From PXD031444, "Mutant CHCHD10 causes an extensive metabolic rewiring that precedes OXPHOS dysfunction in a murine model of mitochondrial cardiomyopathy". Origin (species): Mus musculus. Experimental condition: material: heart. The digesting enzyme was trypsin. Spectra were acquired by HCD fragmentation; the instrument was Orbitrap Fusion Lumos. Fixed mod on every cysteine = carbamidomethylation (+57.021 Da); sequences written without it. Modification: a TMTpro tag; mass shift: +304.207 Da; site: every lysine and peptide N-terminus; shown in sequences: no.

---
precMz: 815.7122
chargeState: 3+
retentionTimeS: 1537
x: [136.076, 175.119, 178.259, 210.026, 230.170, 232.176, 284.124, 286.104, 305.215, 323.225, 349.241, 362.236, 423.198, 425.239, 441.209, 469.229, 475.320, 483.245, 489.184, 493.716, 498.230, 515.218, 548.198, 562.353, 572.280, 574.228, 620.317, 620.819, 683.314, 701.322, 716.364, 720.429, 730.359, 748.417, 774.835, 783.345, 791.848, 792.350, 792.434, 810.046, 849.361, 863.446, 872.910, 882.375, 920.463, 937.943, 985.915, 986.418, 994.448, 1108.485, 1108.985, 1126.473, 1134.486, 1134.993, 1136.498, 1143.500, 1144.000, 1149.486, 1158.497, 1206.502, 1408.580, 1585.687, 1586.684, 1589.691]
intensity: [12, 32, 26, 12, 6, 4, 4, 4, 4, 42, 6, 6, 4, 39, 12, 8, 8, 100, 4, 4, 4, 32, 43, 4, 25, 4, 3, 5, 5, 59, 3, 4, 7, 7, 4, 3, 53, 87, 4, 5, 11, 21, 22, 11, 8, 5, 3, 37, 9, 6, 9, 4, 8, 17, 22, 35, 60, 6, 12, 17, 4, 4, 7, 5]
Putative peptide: GISGEDGYRGYP[+15.9949]GDEGGPGER 70%
Precursor neutral mass: 2444.115 Da
Fragment assignments:
- 136.076: immonium Y
- 175.119: y(1)
- 284.124: internal PGE
- 286.104: internal P[+15.9949]GD
- 305.215: intact tag
- 362.236: b(1)
- 441.209: y(4)-NH3
- 475.320: b(2)
- 493.716: y(10)++
- 498.230: y(5)-NH3
- 562.353: b(3)
- 572.280: y(6)
- 620.317: b(9)++
- 620.819: b(9)++ isotope
- 683.314: y(7)-H2O
- 701.322: y(7)
- 730.359: b(11)++
- 748.417: b(5)
- 791.848: y(15)++
- 792.350: y(15)++ isotope
- 849.361: y(16)++
- 863.446: b(6)
- 872.910: b(14)++
- 920.463: b(7)
- 985.915: y(19)++
- 986.418: y(10)
- 994.448: b(17)++
- 1149.486: y(11)
- 1206.502: y(12)